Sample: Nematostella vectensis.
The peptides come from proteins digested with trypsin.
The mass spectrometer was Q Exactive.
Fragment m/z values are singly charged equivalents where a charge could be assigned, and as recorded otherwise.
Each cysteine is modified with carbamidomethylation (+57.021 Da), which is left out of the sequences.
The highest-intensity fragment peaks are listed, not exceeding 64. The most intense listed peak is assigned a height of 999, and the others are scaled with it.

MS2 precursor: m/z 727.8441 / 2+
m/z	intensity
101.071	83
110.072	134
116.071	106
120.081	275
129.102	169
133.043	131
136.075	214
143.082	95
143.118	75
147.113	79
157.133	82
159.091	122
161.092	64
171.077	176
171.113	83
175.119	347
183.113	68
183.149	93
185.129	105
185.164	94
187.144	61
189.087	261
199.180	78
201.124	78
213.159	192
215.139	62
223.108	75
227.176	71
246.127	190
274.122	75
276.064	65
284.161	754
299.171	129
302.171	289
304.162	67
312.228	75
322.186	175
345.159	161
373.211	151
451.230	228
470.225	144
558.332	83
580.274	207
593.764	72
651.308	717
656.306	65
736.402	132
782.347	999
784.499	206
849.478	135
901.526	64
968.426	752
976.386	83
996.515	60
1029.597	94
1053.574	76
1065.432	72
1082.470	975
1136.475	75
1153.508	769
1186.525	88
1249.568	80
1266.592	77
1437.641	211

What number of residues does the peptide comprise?
Length: 12 residues.

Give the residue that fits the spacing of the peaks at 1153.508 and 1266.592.
Difference 113.084, in line with leucine or isoleucine (L/I) (residue mass 113.084).

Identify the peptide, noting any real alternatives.
STLANWMAEFER
Confidence: very likely

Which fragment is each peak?
175.119 (y1), 304.162 (y2), 451.230 (y3), 580.274 (y4), 651.308 (y5), 782.347 (y6), 968.426 (y7), 1082.470 (y8), 1153.508 (y9), 1266.592 (y10), 189.087 (b2), 302.171 (b3), 373.211 (b4), 1065.432 (y8-NH3), 1136.475 (y9-NH3), 1249.568 (y10-NH3), 171.077 (b2-H2O), 284.161 (b3-H2O), 470.225 (b5-NH3), 656.306 (b6-NH3), 161.092 (a2), 157.133 (internal-LA-CO), 185.129 (internal-LA), 187.144 (internal-TL-CO), 215.139 (internal-TL), 299.171 (internal-LAN), 120.081 (F immonium), 159.091 (W immonium)

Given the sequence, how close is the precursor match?
Calculated m/z 727.8403 implies an error of +5.3 ppm.